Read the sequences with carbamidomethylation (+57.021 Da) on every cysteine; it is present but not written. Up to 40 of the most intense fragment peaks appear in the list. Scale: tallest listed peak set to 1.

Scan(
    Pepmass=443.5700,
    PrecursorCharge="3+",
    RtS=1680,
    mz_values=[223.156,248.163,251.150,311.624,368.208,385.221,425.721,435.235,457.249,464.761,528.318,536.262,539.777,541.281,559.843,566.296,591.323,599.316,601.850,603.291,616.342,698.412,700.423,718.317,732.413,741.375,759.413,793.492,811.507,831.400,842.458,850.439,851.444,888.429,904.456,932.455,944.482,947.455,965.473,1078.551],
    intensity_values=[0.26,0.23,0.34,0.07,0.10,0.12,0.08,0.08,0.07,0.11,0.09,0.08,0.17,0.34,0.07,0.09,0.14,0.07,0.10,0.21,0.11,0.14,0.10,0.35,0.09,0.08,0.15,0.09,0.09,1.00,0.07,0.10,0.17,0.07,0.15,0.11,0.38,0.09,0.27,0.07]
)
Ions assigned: 248.163 is y2+ +TK, 616.342 is y5+ +RPD, 850.439 is y7+ +SF, 425.721 is y7++, 965.473 is y8+ +D, 1078.551 is y9+ +I, 539.777 is y9++, 251.150 is b2+ +HI, 566.296 is b5+ +IDS, 435.235 is b7++ +FR, 541.281 is b9++ +PD, 599.316 is y5-NH3+, 947.455 is y8-H2O+, 851.444 is b7-H2O+, 223.156 is a2+
Possible identities:
1. HIIDSFRPDTK - almost certain
Theoretical neutral mass: 1327.6884 Da
Error: -0.2 ppm
Explained intensity: 38%
Cleavages seen: 7 of 10
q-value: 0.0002
Residues the ladder does not order: H1-I2, P8-D9, T10-K11

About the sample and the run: This sample is of Adineta vaga origin. Recorded for this sample: material: whole animal soluble protein extract. The peptides result from digestion with trypsin. Mass spectrometer used: timsTOF Pro.